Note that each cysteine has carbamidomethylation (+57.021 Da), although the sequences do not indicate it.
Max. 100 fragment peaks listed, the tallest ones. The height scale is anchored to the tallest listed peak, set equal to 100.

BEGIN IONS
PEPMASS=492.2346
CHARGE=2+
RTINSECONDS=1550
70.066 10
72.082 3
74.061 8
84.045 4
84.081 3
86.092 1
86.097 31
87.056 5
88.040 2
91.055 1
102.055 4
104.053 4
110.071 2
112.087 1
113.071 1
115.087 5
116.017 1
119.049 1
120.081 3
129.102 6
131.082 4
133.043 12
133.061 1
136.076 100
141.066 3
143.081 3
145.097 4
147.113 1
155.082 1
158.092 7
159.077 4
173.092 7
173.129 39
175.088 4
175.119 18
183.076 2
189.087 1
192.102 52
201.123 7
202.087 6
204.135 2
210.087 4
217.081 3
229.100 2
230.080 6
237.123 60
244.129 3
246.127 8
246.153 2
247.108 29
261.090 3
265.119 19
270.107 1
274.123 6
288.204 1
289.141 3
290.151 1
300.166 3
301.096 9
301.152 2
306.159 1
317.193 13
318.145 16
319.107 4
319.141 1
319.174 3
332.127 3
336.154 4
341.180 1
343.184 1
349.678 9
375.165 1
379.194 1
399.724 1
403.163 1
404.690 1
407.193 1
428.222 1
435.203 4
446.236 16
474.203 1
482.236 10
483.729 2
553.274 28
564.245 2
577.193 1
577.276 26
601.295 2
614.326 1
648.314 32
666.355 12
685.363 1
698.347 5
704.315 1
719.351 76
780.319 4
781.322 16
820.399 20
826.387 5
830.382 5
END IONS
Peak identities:
74.06,imm. T
84.05,imm. E-H2O
102.06,imm. E
104.05,imm. M
112.09,imm. R-NH3
115.09,int. AA-CO
136.08,imm. Y
143.08,int. AA
145.10,int. TA-CO
155.08,int. TA-H2O
158.09,y1-NH3
173.09,int. TA
175.12,y1
237.12,a2
244.13,int. TAA
246.15,y2
247.11,b2-H2O
261.09,int. ME
265.12,b2
274.12,int. AAM
289.14,y5^2
300.17,y3-NH3
317.19,y3
318.15,b3-H2O
332.13,int. AME
336.15,b3
403.16,int. AAME
407.19,b4
428.22,y4-H2O
446.24,y4
577.28,y5
648.31,y6
719.35,y7
820.40,y8
ID: YTAAMEAAR (high, 99%)
Mods: none | Error: +0.4 ppm | Intensity explained: 58% | Cleavages seen: 8 of 8 | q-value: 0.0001 | Source protein: Kinase, NEK (GL50803_0015409, A8BH19) | Protein's organism: Giardia intestinalis | Precursor neutral mass: 982.455 Da | Residues the ladder does not order: none

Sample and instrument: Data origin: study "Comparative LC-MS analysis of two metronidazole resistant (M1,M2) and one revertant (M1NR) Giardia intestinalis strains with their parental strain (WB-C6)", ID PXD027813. The origin of the sample is Giardia lamblia ATCC 50803. Proteomic comparison of two UV-mutagenesis-derived, in vitro selected metronidazole-resistant Giardia intestinalis lines (M1, M2) and a spontaneous sensitive revertant (M1NR) with their parental line WB-C6, to find changes underlying metronidazole resistance. Four replicates per line were grown without metronidazole; M1 was also grown with 20 µM metronidazole. Sample conditions: material: trophozoite cells; medium: TYI-S-33; strain: WB-C6; genotype: parental, metronidazole sensitive. Digestion protease: trypsin. Setup: Q Exactive Plus, HCD.